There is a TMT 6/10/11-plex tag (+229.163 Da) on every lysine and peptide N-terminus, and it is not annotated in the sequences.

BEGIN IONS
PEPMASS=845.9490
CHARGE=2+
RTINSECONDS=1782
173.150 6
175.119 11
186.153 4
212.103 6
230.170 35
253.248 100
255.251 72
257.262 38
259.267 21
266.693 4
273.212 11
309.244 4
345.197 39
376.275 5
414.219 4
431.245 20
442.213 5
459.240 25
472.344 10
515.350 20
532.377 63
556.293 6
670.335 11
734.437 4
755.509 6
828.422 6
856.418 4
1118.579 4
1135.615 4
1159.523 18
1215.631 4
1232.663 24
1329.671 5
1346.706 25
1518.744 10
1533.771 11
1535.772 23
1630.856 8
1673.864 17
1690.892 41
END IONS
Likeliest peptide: DNPNWTSDKR [0.99]
Monoisotopic mass: 1689.8840 Da
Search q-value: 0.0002
Measured neutral mass: 1689.883 Da
Order not shown by the fragments: S7-D8
Peak identities:
y1+ 175.12
cleaved tag 230.17
b1+ 345.20
a2+ 431.25
b2-NH3+ 442.21
b2+ 459.24
y2-NH3+ 515.35
y2+ 532.38
b3+ 556.29
b4+ 670.34
y4+ 734.44
a5+ 828.42
b5+ 856.42
y7-NH3+ 1118.58
y7+ 1135.62
b8+ 1159.52
y8-NH3+ 1215.63
y8+ 1232.66
y9-NH3+ 1329.67
y9+ 1346.71
precursor+ 1690.89

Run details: Sampled organism(s): Lathyrus oleraceus subsp. oleraceus. Experimental condition: material: seed protein isolate. Peptides were produced with trypsin as the protease. Acquisition was done on Q Exactive.